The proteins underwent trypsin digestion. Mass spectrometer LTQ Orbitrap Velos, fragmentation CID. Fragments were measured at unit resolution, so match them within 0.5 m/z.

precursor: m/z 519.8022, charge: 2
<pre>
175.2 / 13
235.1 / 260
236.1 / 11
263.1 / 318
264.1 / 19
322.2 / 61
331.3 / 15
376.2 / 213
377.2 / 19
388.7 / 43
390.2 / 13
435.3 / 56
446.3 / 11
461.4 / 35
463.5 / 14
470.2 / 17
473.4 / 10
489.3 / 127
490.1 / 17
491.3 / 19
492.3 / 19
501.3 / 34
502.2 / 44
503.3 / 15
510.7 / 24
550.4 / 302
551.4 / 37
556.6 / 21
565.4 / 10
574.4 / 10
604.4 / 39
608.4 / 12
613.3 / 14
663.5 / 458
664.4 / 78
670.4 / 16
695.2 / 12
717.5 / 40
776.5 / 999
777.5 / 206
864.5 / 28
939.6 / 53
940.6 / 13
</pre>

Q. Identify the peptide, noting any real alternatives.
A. VYLLDLFR (confident, 99%)

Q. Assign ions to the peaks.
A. 175.2 [y1] | 322.2 [y2] | 435.3 [y3] | 550.4 [y4] | 663.5 [y5] | 776.5 [y6] | 388.7 [y6 2+] | 939.6 [y7] | 263.1 [b2] | 376.2 [b3] | 489.3 [b4] | 604.4 [b5] | 717.5 [b6] | 864.5 [b7] | 235.1 [a2] | 510.7 [precursor-H2O 2+] | 377.2 [b3 13C] | 490.1 [b4 13C] | 551.4 [y4 13C] | 664.4 [y5 13C] | 777.5 [y6 13C] | 940.6 [y7 13C]

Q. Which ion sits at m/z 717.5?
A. The peak at m/z 717.5 is b6: the first 6 residues (VYLLDL), charge 1+.

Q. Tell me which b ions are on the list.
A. b2, b3, b4, b5, b6 and b7.

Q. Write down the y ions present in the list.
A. y1, y2, y3, y4, y5, y6 and y7.

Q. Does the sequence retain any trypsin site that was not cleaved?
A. The peptide contains none.